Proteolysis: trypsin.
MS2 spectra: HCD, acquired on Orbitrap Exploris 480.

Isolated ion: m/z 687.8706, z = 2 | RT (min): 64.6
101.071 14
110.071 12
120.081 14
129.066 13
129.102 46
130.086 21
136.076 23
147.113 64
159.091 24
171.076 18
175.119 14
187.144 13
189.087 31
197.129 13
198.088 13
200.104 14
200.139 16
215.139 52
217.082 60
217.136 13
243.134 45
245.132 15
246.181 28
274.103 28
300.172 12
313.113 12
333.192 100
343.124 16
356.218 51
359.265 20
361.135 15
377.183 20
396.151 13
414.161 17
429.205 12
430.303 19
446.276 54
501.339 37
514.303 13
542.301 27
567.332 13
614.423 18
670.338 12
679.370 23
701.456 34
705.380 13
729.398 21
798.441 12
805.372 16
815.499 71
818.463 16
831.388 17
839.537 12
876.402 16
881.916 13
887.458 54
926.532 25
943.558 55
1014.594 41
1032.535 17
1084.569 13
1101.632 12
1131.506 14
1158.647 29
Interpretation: TDGSAQNSIAALVK
Confidence: highly likely
Modifications: none
Precursor error: +8.4 ppm
Backbone bonds with an ion: 12 of 13
Neutral mass: 1373.727 Da
Order taken from the database: T1-D2
Fragment matches: 101.07 immonium Q | 129.10 y1-H2O | 130.09 y1-NH3 | 147.11 y1 | 189.09 a2 | 200.10 int AQ | 217.08 b2 | 246.18 y2 | 274.10 b3 | 343.12 b4-H2O | 359.27 y3 | 361.14 b4 | 414.16 b5-H2O | 430.30 y4 | 501.34 y5 | 614.42 y6 | 701.46 y7 | 815.50 y8 | 926.53 y9-NH3 | 943.56 y9 | 1014.59 y10 | 1101.63 y11 | 1158.65 y12